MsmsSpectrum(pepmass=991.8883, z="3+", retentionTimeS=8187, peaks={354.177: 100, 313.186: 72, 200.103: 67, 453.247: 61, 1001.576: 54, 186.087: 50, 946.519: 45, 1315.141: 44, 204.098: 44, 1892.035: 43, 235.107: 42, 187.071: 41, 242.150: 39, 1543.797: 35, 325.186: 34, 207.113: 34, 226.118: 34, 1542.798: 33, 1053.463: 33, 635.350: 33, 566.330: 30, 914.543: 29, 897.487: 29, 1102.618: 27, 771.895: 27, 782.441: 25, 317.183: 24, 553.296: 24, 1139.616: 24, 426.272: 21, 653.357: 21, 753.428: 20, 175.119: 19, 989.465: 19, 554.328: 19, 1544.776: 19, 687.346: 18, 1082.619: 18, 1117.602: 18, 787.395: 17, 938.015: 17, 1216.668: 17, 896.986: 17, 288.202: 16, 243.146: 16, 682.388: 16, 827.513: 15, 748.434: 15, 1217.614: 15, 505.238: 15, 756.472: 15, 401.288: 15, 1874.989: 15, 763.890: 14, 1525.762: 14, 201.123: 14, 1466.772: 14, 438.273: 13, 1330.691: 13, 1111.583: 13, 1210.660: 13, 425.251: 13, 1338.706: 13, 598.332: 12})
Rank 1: AQIIQQAGNSVLAK[+57.0215]ANQVPQQVLSLLQG
Match confidence: 0.35
Neutral mass: 2972.643 Da
Fragment matches: 186.087 y2-18 | 187.071 y2-17 | 200.103 b2 | 204.098 y2 | 313.186 b3 | 317.183 y3 | 325.186 internal QVP | 354.177 internal PQQ | 426.272 b4 | 453.247 internal QVPQ | 554.328 b5 | 566.330 internal PQQVL | 653.357 internal PQQVLS | 682.388 b6 | 753.428 b7 | 896.986 b17^2+ | 897.487 b17^2+ isotope | 938.015 b18-17^2+ | 946.519 b18^2+ | 1082.619 y10 | 1210.660 y23^2+ | 1892.035 b18

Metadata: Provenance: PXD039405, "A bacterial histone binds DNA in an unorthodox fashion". Sample details: organism: Bdellovibrio bacteriovorus; material: cells; extract: whole cell extract; method: Q Exactive, HCD, 120 min gradient. Protease used: trypsin. The fragmentation method was HCD.